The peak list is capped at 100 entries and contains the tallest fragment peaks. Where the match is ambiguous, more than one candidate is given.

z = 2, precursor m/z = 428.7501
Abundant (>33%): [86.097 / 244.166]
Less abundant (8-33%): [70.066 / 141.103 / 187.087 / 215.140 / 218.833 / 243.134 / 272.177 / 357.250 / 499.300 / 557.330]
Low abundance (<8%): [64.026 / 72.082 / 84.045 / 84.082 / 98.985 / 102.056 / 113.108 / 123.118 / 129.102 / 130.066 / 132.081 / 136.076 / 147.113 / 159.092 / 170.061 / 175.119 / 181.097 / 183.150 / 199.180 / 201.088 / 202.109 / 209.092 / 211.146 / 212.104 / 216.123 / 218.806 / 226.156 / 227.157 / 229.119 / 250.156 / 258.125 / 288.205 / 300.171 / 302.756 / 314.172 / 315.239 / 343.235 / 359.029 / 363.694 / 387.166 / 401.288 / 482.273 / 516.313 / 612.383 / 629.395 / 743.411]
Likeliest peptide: LWAELPK (0.99)
PTMs: none
Elemental formula: C42H65N9O10
Calculated monoisotopic mass: 855.4854 Da
Precursor mass error: +0.2 ppm
Matched intensity: 65%
Bonds covered: 5 of 6
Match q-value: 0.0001
Species: Drosophila melanogaster
Stretches of unproven order: A3-E4
Assignments: {"imm P": 70.066, "imm E-H2O": 84.045, "imm K-NH3": 84.082, "imm L/I": 86.097, "imm E": 102.056, "y1-H2O": 129.102, "y1": 147.113, "imm W": 159.092, "int. LP-CO": 183.150, "int. AE": 201.088, "int. LP": 211.146, "int. EL-CO": 215.140, "y2-H2O": 226.156, "int. EL": 243.134, "y2": 244.166, "int. WA": 258.125, "a2": 272.177, "b2": 300.171, "int. AEL": 314.172, "y3": 357.250, "y6-NH3²⁺": 363.694, "int. WAE": 387.166, "y5": 557.330, "y6": 743.411}

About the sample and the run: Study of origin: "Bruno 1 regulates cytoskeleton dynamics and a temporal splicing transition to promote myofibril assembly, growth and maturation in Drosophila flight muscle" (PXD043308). The sample was prepared from Drosophila melanogaster. The study examines how the CELF family RNA-binding protein Bruno 1 (Bru1) controls myofibril assembly, growth and maturation and a developmental splicing transition in Drosophila indirect flight muscle. Whole-proteome label-free mass spectrometry compared control (w1118) and bru1 mutant (bru1M2) flight muscle at 72 h after puparium formation and in 1-day adults, with 4 biological replicates per genotype, alongside mRNA-Seq. Recorded for this sample: material: flight muscle. The proteins were cleaved with trypsin. The measurements used Q Exactive HF as the mass spectrometer and HCD for fragmentation.